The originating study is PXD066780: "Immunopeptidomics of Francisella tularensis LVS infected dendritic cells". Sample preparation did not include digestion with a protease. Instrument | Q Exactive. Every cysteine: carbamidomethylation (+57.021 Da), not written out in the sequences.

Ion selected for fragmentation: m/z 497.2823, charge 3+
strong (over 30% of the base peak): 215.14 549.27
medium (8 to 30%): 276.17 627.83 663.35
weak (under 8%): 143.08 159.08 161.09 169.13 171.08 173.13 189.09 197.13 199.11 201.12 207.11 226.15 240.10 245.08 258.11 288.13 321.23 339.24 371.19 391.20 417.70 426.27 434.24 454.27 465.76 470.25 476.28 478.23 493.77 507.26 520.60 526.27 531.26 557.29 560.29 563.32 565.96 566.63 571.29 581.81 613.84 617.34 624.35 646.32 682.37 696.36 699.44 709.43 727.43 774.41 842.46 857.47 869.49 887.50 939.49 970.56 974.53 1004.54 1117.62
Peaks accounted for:
mz,ion
215.14,y2 +PV
159.08,b2 +AS
434.24,b4 +FK
549.27,b5 +D
646.32,b6 +P
774.41,b7 +K
887.50,b8 +I
974.53,b9 +S
581.81,b11²⁺ +TS
197.13,y2-H2O
288.13,b3-H2O
531.26,b5-H2O
869.49,b8-H2O
161.09,internal ST-CO
171.08,internal ST-H2O
173.13,internal IS-CO
189.09,internal ST
201.12,internal IS
226.15,internal PK
276.17,internal FK
339.24,internal PKI
391.20,internal FKD
426.27,internal PKIS
454.27,internal DPKI
478.23,internal SFKD
Candidate sequences:
* ASFKDPKISTSLPV, probability 99%
Formula: C68H112N16O21
Calculated mass: 1488.8188 Da
Error: +4.2 ppm
From protein: Plastin-2 (Lcp1, Q61233)
Species: Mus musculus